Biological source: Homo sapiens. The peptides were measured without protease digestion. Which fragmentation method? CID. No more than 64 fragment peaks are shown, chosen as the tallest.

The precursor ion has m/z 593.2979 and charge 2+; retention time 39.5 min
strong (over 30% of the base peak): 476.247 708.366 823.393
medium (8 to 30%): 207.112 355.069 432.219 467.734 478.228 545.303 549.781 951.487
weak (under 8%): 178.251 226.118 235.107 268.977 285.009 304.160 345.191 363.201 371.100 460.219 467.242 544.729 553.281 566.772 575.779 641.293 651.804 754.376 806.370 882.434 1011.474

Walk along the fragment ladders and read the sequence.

Charge 2+ and m/z 593.2979 put the neutral mass of the precursor at 1184.581 Da.

The y series goes from the C-terminus, and its starting value is water plus a proton (19.018):
y2 304.160: +285.142 = possibly E + R, or V + W (order not shown)
y3 432.219: +128.059 = Q
y4 545.303: +113.084 = L/I
y5 708.366: +163.063 = Y
y6 823.393: +115.027 = D
y7 951.487: +128.094 = K
Last y -> MH+ (whole peptide): 234.10 = possibly A + Y, or F + S, or H + P (order not shown)

b series (read from the N-terminus; start 1.007, a proton):
b2 235.107: +234.100 = possibly A + Y, or F + S, or H + P (order not shown)
b3 363.201: +128.094 = K
b4 478.228: +115.027 = D
b5 641.293: +163.065 = Y
b6 754.376: +113.083 = L/I
b7 882.434: +128.058 = Q
b8 1011.474: +129.040 = E
What remains between the final b ion and the whole peptide (MH+, less water)? 156.10 = R

Combined: [234.100 Da]KDYLQER. These steps give only the mass of each gap. Any L could be I.

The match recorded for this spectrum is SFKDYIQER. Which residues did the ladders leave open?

- SF: calculated 234.100, observed 234.100
Whole peptide: calculated 1184.583 Da, measured 1184.581.

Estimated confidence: 99%
Interpreted peaks: a2 207.11, b2 235.11, y2 304.16, b3-H2O 345.19, b3 363.20, y3 432.22, b4-H2O 460.22, y7-H2O^2 467.24, y7-NH3^2 467.73, y7^2 476.25, b4 478.23, y4 545.30, y8^2 549.78, b5 641.29, y5 708.37, b6 754.38, y6-NH3 806.37, y6 823.39, b7 882.43, y7 951.49, b8 1011.47